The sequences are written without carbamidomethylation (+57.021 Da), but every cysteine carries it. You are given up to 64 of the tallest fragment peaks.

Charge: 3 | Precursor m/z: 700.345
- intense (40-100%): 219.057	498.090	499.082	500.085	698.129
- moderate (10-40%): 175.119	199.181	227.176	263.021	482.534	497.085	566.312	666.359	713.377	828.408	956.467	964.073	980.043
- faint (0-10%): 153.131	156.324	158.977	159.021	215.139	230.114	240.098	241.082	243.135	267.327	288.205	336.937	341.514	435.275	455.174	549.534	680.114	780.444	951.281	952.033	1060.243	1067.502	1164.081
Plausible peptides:
* LLETTAEEQQQDFMFLR - 0.99
PTMs: none | Monoisotopic mass: 2098.0041 Da | Matched intensity: 25% | Bonds covered: 8 of 16 | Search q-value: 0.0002 | Source protein: tRNA methyltransferase 10 homolog C (Trmt10c, Q3UFY8) | Protein positions: 160-176 | Neutral mass: 2098.013 Da | Stretches of unproven order: E3-Q10
Interpreted peaks: y1 at 175.119, a2 at 199.181, b2 at 227.176, y2 at 288.205, y3 at 435.275, y4 at 566.312, y5 at 713.377, y6 at 828.408, y7 at 956.467, y8-NH3 at 1067.502

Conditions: The sample derives from Mus musculus. Proteolysis was carried out with trypsin. Fragmentation was carried out by HCD, with Q Exactive as the instrument.